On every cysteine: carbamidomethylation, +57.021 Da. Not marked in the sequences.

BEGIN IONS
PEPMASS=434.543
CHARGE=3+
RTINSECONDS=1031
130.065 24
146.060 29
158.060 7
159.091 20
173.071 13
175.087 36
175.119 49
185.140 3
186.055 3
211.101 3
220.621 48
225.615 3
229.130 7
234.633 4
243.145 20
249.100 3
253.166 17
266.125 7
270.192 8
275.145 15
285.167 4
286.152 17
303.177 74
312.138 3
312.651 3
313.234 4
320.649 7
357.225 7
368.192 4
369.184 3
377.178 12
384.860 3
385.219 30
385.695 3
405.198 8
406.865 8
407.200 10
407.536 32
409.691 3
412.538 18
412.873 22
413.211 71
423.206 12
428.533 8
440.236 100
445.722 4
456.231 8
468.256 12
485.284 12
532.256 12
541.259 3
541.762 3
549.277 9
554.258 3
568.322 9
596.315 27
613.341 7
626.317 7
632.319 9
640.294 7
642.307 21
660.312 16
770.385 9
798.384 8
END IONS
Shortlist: {"IRDM(ox)QW(ox)HQR": "strong, 90%"}
PTMs: oxidation on M4 and oxidation on W6; Molecular formula: C54H84N20O16S; Monoisotopic mass: 1300.6095 Da; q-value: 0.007; Taxon: Bos taurus
Peak labels: 440.236: y3, 303.177: y2, 413.211: p-64^3, 175.119: y1, 220.621: y3^2, 385.219: b3, 596.315: b5-64, 642.307: y4, 159.091: immonium W, 253.166: b2-17, 286.152: y2-17, 660.312: b5, 423.206: y3-17, 377.178: y5-17^2, 468.256: b4-64, 532.256: b4, 632.319: a5, 270.192: b2, 798.384: b6-64, 266.125: int(HQ), 357.225: a3, 285.167: y2-18, 368.192: b3-17

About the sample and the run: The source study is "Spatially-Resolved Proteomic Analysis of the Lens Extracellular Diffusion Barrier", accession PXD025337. The sample under study is from Bos taurus. Sample conditions: material: lens cortex (laser capture microdissected). Enzyme: trypsin. Instrument: Q Exactive Plus, HCD.